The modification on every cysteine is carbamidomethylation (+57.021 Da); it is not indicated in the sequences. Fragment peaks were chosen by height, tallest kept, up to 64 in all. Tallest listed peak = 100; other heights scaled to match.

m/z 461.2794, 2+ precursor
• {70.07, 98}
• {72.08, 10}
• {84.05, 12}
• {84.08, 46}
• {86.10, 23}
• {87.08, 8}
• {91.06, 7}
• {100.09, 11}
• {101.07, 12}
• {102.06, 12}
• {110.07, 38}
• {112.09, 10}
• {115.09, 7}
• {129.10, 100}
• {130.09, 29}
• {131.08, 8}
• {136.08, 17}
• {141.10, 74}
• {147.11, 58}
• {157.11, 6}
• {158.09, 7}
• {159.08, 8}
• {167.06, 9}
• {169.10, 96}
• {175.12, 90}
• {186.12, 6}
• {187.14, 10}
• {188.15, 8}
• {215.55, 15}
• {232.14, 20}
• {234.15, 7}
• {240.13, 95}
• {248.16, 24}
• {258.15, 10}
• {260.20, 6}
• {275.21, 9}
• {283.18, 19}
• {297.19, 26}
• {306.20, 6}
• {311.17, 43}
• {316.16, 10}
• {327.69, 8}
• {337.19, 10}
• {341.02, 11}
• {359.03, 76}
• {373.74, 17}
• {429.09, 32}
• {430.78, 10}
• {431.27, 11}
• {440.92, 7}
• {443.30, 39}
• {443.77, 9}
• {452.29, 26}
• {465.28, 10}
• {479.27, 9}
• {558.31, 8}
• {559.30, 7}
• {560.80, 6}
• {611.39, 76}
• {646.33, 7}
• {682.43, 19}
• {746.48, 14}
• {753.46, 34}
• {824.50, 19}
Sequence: PAAAPAPAKK - very likely
Molecular formula: C42H72N12O11
Calculated mass: 920.5444 Da
Mass error: -0.1 ppm
Bond coverage: 7 of 9
Observed mass: 920.544 Da
Stretches of unproven order: P5-A6, P7-A8
Matched peaks:
* 70.07 = Imm-P
* 84.08 = Imm-K-NH3
* 129.10 = y1-H2O
* 130.09 = y1-NH3
* 141.10 = a2
* 147.11 = y1
* 169.10 = b2
* 240.13 = b3
* 275.21 = y2
* 283.18 = a4
* 297.19 = internal PAK
* 306.20 = y6^2
* 311.17 = b4
* 337.19 = internal APAP
* 443.30 = y4
* 465.28 = internal PAPAK
* 479.27 = b6
* 611.39 = y6
* 682.43 = y7
* 753.46 = y8
* 824.50 = y9

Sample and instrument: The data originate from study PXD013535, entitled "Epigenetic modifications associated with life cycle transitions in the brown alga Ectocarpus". The sample is from Ectocarpus siliculosus. Experimental condition: strain: Ec32; material: histones from isolated nuclei; extract: acid-extracted histones, SDS-PAGE gel band, protease digest. The digest was prepared with trypsin. Fragmentation: HCD; instrument: Q Exactive HF-X.